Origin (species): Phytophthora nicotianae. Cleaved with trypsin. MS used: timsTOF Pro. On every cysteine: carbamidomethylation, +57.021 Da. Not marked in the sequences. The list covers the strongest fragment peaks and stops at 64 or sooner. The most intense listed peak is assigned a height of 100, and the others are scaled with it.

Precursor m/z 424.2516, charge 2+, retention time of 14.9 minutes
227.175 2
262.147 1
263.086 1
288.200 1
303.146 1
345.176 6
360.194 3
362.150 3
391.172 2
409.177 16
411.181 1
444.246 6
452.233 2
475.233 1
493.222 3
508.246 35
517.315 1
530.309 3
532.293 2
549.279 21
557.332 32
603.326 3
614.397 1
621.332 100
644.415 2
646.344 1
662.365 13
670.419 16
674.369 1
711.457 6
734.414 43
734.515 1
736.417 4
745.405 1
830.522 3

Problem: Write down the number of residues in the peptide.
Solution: 7 residues long.

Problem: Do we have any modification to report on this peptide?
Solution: Yes: oxidation on M5.

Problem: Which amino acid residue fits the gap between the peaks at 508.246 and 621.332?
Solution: Gap of 113.086 observed, consistent with residue mass 113.084 for leucine or isoleucine (L/I).

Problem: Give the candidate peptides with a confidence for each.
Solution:
  IIIVM[Oxidation]DK | 0.95

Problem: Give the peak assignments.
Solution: 409.177 [y3], 508.246 [y4], 621.332 [y5], 734.414 [y6], 227.175 [b2], 345.176 [y3-CH4SO], 444.246 [y4-CH4SO], 557.332 [y5-CH4SO], 603.326 [y5-H2O], 670.419 [y6-CH4SO], 360.194 [int. IVM[Oxidation]]

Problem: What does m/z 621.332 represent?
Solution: m/z: 621.332 | Ion: y5 | Description: the last 5 residues (IVMDK), charge 1+

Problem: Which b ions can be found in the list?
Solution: b2.

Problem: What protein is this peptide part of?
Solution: subtilisin (L914_07739, W2NFZ8), residues 63 to 69; it is shared, with other genes numbering 9.

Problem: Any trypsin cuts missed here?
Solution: None present.